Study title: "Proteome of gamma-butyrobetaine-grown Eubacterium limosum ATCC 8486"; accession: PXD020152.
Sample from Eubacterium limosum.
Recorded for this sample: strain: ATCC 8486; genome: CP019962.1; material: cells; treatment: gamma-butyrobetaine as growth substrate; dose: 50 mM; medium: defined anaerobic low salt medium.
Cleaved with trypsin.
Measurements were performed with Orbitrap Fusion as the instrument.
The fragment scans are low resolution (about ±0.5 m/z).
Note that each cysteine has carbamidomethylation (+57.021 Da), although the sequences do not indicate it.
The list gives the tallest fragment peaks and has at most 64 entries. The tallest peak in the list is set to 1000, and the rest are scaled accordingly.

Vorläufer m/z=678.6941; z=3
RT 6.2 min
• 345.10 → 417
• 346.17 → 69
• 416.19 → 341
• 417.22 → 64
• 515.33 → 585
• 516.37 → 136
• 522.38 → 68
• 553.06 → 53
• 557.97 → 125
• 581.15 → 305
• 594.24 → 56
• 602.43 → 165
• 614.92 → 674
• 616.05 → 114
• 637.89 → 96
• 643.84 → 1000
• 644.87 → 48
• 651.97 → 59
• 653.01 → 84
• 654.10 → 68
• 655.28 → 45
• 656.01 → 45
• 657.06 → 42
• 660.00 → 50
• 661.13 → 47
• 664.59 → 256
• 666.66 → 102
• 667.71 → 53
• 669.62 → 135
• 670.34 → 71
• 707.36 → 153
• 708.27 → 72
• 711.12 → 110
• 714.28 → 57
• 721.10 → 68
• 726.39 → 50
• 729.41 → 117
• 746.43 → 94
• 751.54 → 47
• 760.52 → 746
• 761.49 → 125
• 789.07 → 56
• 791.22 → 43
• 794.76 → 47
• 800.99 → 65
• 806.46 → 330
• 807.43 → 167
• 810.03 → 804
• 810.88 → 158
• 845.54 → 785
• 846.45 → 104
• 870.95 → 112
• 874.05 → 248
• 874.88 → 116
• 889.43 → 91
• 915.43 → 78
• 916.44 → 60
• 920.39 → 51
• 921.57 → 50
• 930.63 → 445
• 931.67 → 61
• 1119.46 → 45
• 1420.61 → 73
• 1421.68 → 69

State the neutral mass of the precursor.
2033.060 Da, obtained as 3 × (m/z − 1.00728).

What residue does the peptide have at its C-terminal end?
R, arginine.

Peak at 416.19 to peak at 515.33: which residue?
Here the gap is 99.14, a match for valine (V) with its residue mass of 99.07.

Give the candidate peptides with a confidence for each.
  LFGEFLVNAQGEDVVAGIR | confident, 99%

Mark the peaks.
345.10 -> y3, 416.19 -> y4, 515.33 -> y5, 729.41 -> y7, 915.43 -> y9, 522.38 -> y10^2+, 557.97 -> y11^2+, 614.92 -> y12^2+, 664.59 -> y13^2+, 721.10 -> y14^2+, 594.24 -> b5, 707.36 -> b6, 806.46 -> b7, 920.39 -> b8, 1119.46 -> b10, 1420.61 -> b13, 711.12 -> b13^2+, 760.52 -> b14^2+, 810.03 -> b15^2+, 845.54 -> b16^2+, 874.05 -> b17^2+, 930.63 -> b18^2+, 751.54 -> b14-18^2+, 800.99 -> b15-18^2+, 417.22 -> y4 isotope, 516.37 -> y5 isotope, 708.27 -> b6 isotope, 807.43 -> b7 isotope, 1421.68 -> b13 isotope